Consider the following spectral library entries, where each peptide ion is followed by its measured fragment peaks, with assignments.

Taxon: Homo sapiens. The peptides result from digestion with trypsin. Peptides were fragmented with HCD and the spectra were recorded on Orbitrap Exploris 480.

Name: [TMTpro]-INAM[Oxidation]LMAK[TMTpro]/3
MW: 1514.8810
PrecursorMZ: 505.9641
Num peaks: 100
110.071 100
112.087 3
115.087 2
116.071 3
120.081 21
136.076 9
141.102 3
156.077 2
158.093 3
159.092 29
169.097 3
169.133 2
171.113 6
175.119 22
179.170 3
186.124 3
195.655 2
199.181 2
209.653 2
226.668 5
229.130 2
230.078 2
230.170 15
232.177 4
233.181 7
235.119 5
240.638 4
246.156 4
266.675 3
302.194 4
305.215 31 cleaved tag
305.229 2
307.119 4
323.225 9
324.146 4
325.165 3
325.199 2
326.183 8
343.209 40
376.252 4
376.288 8
386.256 2
386.757 3
388.288 10
390.303 3 a1+
392.247 5
395.183 2
404.283 23
406.262 5
408.260 5
418.298 10 b1+
419.258 3
433.276 2
434.257 3
436.255 15
445.231 2
450.317 2
451.320 34 y1+
452.282 2
475.320 14
477.336 2
478.296 4
480.268 17
489.336 2
508.341 2
518.362 6
522.357 20 y2+
526.835 5
532.342 26 b2+
537.302 2
538.301 2
544.341 14
549.339 5
550.387 2
562.352 5
569.378 3
575.385 4 a3+
583.374 2
594.328 4
594.344 4
595.327 5
596.323 5
602.376 2
603.378 31 b3+
610.319 13
636.316 2
653.397 6 y3+
657.422 3
662.422 3
666.348 8
676.386 2
677.388 3
686.415 3 b4-CH4SO+
707.426 6
714.450 2
737.387 4
750.415 9 b4+
785.489 2
794.404 12
907.488 3
Confidence in the match: 99%

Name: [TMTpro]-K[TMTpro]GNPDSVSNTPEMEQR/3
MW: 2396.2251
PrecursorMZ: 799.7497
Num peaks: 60
110.131 13
112.050 27
157.410 14
158.092 20 y1-NH3+
171.517 16
175.119 65 y1+
177.476 13
220.941 12
220.950 13
226.665 18
230.170 54
268.140 17
273.126 13 y4-H2O++
276.074 13
281.174 14
282.921 17
300.119 17 internal PDS
303.178 66 y2+
305.215 17 cleaved tag
321.127 18
323.225 18
342.083 37
371.194 16
454.794 37 b3++
486.204 14
559.345 14
560.834 49 b5++
563.262 48 y4+
651.678 17
652.344 30
658.354 16
671.977 14
689.364 18
692.303 18 y5+
697.405 28 b8++
761.294 21
789.357 80 y6+
890.398 19 y7+
896.950 16
897.443 31
898.954 39
899.953 40
908.584 17 b3+
1005.453 17
1034.552 16
1072.546 16
1091.481 52 y9+
1093.496 21
1120.050 16
1121.552 19
1277.576 100 y11+
1324.843 17
1394.016 14
1489.662 46 y13+
1660.728 28 y15+
1769.895 16
2076.947 17
2115.918 28
2390.053 19
2468.947 33
Confidence in the match: 99%

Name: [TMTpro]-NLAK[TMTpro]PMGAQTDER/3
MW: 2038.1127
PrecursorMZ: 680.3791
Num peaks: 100
110.071 100
112.087 24 imm. R-NH3
113.071 7
115.087 19
116.071 16
119.049 6
120.081 33
136.076 39
140.082 6
141.066 7
148.043 10
157.109 7 y1-H2O+
158.093 20 y1-NH3+
167.082 11
167.093 8
173.056 6
173.150 11
175.119 98 y1+
177.069 8
183.077 7
186.087 12
195.077 12
198.088 6
205.064 13
212.103 14
213.087 7
226.119 10
226.668 14
230.170 76
232.177 21
233.132 24
233.180 29
235.118 7
248.194 7
252.108 6 y4-NH3++
255.145 14
256.063 8
262.151 9
269.124 10
272.172 11
276.101 7
276.216 7
304.162 76 y2+
305.214 80 cleaved tag
311.171 7
323.225 25
324.091 7
348.257 10
376.252 9
384.057 7
384.689 59
388.288 59
391.194 17
392.246 8
392.687 9
402.049 18
408.260 9
417.061 11
419.259 28 b1+
420.208 14
434.774 7
436.254 25
451.321 26
490.237 7
504.347 9 a2+
504.754 8
532.342 14 b2+
553.010 7
564.315 10
603.376 14 b3+
617.234 7
617.273 7
621.334 41
637.335 7
644.156 12
662.148 12
763.417 11
776.357 10 y7+
839.409 12
912.098 7
940.490 10
942.500 8
943.506 9
1004.448 38 y9+
1117.549 7
1185.504 7
1199.653 7
1202.650 6
1204.646 8
1205.664 6
1206.660 8
1355.627 7
1372.437 7
1700.833 8
1712.880 9
1716.863 7
1718.841 17
1724.857 16
1727.881 12
1730.895 14
Confidence in the match: 99%

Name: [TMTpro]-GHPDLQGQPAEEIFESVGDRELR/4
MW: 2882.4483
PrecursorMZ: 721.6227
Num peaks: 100
110.071 98 imm. H
112.087 8 imm. R-NH3
115.087 6
116.071 6
120.081 51 imm. F
136.076 30
141.102 19 internal PA-CO
155.082 6
158.093 9 y1-NH3+
166.965 8
167.082 7
169.061 8
169.097 17 internal PA
175.119 45 y1+
179.170 7
185.092 12 internal PD-CO
186.087 8 internal QG
201.123 7
213.087 47 internal PD
217.134 9
226.082 6
226.667 8
230.170 50
232.177 11
233.181 18
236.154 8
245.129 12
250.151 14 b2++
277.118 6 internal FE
287.177 7 y4++
288.203 29 y2+
298.140 16 internal PAE
305.214 59 cleaved tag
316.166 12
320.199 8
323.225 22
326.171 10 internal PDL
356.191 100 b4++
362.236 31 b1+
376.289 8
388.288 36
398.735 10
404.284 25
412.733 17 b5++
417.247 6 y3+
418.298 14
421.247 9
427.182 25 internal PAEE
434.257 14
451.320 60
461.304 9
471.299 33 a2+
476.763 15 b6++
499.295 91 b2+
505.272 7 b7++
508.341 7
513.787 12
517.367 19
534.357 10
540.266 8 internal PAEEI
548.373 28
550.388 7
556.321 7 y4-NH3+
562.352 12
565.297 27
573.347 14 y4+
605.358 6
617.234 6
651.437 7
658.389 6
660.848 11 y11++
661.418 10
664.440 10
678.381 53
689.411 6
706.407 16
711.373 10 b4+
718.382 9
725.371 7 y12++
728.370 7 y6-NH3+
795.468 7
825.409 7 y14++
847.925 8
873.935 44 y15++
914.475 9 y8-NH3+
918.484 10
966.477 8 y17++
966.976 11 y17++ isotope
1001.541 6
1002.037 9
1002.553 8
1004.564 7
1005.050 11
1013.493 6
1022.492 7
1043.513 7 y9-NH3+
1190.581 20 y10-NH3+
1562.768 6
1591.772 6
2468.991 9
Confidence in the match: 99%

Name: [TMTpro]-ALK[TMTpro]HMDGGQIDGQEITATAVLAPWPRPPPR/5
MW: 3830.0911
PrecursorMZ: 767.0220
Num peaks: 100
110.071 64 imm. H
112.087 10 imm. R-NH3
120.081 60
136.076 50
145.097 13
158.093 11 y1-NH3+
159.092 12 imm. W
173.092 10
175.119 71 y1+
179.170 10
186.088 12
197.129 20
199.108 15
201.124 14
212.103 11
215.139 10
226.670 11
227.103 13
229.118 18
230.170 61
232.141 21
232.177 13
233.180 28
240.098 11
241.082 9
258.109 16
261.127 10
298.177 10
305.215 52 cleaved tag
323.225 20
376.252 11 b1+
388.288 47
404.283 10
418.299 15
433.273 14
436.256 11
444.285 9
450.315 9
451.320 100
466.278 9 y4+
479.283 9
479.618 11
501.784 12 y8++
508.342 27
516.294 11 b9+++
516.628 20 b9+++ isotope
522.358 9
529.854 13 b4++
548.374 42
564.405 27
592.333 13 b11+++
592.664 18 b11+++ isotope
594.354 10
595.373 11 b5++
607.880 25
617.348 11
632.431 11
637.385 18
643.379 12 y11++
643.882 13 b6-H2O++
652.886 12 b6++
677.411 16
677.488 12
678.379 11
679.399 13
681.395 10 b7++
690.412 13
697.372 10
708.909 9
709.419 9
709.910 11 b8++
729.424 21 y13++
735.406 24
735.864 28
736.453 11
746.069 34
756.965 13
757.423 13
760.945 9
764.943 17 y14++
773.938 17 b9++
774.474 11
793.950 11
796.384 30
815.464 26 y15++
834.472 17
869.479 11
872.510 9
902.567 9
904.488 10
922.496 9
922.994 12
947.558 14
985.537 9 y8-NH3+
1002.564 11 y8+
1039.030 14
1070.576 9 b25+++
2385.247 12
2469.088 11
3853.720 11
Confidence in the match: 99%